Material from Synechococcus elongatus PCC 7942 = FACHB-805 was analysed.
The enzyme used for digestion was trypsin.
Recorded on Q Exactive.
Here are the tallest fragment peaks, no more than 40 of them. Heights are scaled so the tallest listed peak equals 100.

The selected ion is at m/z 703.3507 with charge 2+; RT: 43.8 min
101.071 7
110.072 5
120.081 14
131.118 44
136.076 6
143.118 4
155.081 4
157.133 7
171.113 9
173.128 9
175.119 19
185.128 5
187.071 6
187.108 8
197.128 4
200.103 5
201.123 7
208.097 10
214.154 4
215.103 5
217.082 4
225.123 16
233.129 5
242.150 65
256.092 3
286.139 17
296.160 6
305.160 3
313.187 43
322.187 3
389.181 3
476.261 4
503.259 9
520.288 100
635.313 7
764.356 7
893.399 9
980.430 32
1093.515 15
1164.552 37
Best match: LQALSEEDPTFR 0.99
Molecular formula: C61H96N16O22 | Calculated monoisotopic mass: 1404.6885 Da | Error: -1.2 ppm | Explained intensity: 76% | Cleavages seen: 9 of 11 | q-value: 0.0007 | Precursor neutral mass: 1404.687 Da | Order not shown by the fragments: L1-Q2, P9-T10
Interpreted peaks:
520.29 y4
242.15 b2
313.19 b3
1164.55 y10
980.43 y8
175.12 y1
225.12 b2-NH3
1093.52 y9
120.08 F immonium
503.26 y4-NH3
173.13 int(LS-CO)
893.40 y7
764.36 y6
157.13 int(AL-CO)
635.31 y5
101.07 Q immonium
201.12 int(LS)
296.16 b3-NH3
200.10 int(QA)
185.13 int(AL)
214.15 a2
217.08 int(SE)
322.19 y2
305.16 y2-NH3